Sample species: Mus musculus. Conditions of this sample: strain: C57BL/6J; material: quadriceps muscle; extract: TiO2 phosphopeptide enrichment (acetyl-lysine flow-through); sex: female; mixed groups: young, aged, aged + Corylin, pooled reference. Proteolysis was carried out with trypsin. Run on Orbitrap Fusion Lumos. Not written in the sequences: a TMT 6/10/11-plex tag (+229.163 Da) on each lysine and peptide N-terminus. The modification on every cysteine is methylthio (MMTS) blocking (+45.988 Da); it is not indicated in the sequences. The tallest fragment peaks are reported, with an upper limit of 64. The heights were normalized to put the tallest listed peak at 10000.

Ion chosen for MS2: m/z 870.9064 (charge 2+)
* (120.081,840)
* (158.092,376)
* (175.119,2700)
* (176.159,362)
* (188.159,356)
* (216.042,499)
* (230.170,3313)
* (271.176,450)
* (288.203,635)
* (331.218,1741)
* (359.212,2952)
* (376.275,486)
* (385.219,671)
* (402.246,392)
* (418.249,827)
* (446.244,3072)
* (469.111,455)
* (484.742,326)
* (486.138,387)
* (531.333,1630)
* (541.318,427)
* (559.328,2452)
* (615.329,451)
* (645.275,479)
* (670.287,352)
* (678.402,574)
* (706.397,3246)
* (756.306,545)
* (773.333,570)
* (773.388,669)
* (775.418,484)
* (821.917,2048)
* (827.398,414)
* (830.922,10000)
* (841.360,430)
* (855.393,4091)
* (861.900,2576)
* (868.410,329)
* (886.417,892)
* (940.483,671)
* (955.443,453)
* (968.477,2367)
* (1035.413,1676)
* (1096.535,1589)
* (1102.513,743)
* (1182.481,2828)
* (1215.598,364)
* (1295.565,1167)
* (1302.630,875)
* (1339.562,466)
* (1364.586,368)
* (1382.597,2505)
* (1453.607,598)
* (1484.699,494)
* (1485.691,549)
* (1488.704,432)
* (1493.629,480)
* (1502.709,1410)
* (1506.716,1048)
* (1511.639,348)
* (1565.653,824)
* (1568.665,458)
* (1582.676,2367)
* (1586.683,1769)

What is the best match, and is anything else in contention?
ESIFCIQY[+79.9663]NIR (0.99)

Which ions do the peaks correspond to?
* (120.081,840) immonium F
* (158.092,376) y1-NH3
* (175.119,2700) y1
* (176.159,362) unknown
* (188.159,356) unknown
* (216.042,499) immonium Y(ph)
* (230.170,3313) cleaved tag
* (271.176,450) y2-NH3
* (288.203,635) y2
* (331.218,1741) a1
* (359.212,2952) b1
* (376.275,486) unknown
* (385.219,671) y3-NH3
* (402.246,392) y3
* (418.249,827) a2
* (446.244,3072) b2
* (469.111,455) unknown
* (484.742,326) unknown
* (486.138,387) int QY[+79.9663]N
* (531.333,1630) a3
* (541.318,427) b3-H2O
* (559.328,2452) b3
* (615.329,451) unknown
* (645.275,479) y4
* (670.287,352) unknown
* (678.402,574) a4
* (706.397,3246) b4
* (756.306,545) y5-NH3
* (773.333,570) y5
* (773.388,669) unknown
* (775.418,484) unknown
* (821.917,2048) precursor-H3PO4(2+)
* (827.398,414) a5
* (830.922,10000) unknown
* (841.360,430) unknown
* (855.393,4091) b5
* (861.900,2576) precursor-H2O(2+)
* (868.410,329) unknown
* (886.417,892) y6
* (940.483,671) a6
* (955.443,453) unknown
* (968.477,2367) b6
* (1035.413,1676) y7
* (1096.535,1589) b7
* (1102.513,743) unknown
* (1182.481,2828) y8
* (1215.598,364) unknown
* (1295.565,1167) y9
* (1302.630,875) unknown
* (1339.562,466) b8
* (1364.586,368) y10-H2O
* (1382.597,2505) y10
* (1453.607,598) b9
* (1484.699,494) unknown
* (1485.691,549) unknown
* (1488.704,432) unknown
* (1493.629,480) unknown
* (1502.709,1410) unknown
* (1506.716,1048) unknown
* (1511.639,348) unknown
* (1565.653,824) unknown
* (1568.665,458) unknown
* (1582.676,2367) unknown
* (1586.683,1769) unknown

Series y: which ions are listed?
y1, y2, y3, y4, y5, y6, y7, y8, y9 and y10.

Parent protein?
Myosin-2 (Myh2, G3UW82), residues 816 to 826; it is shared, with other genes numbering 1.

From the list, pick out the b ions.
b1, b2, b3, b4, b5, b6, b7, b8 and b9.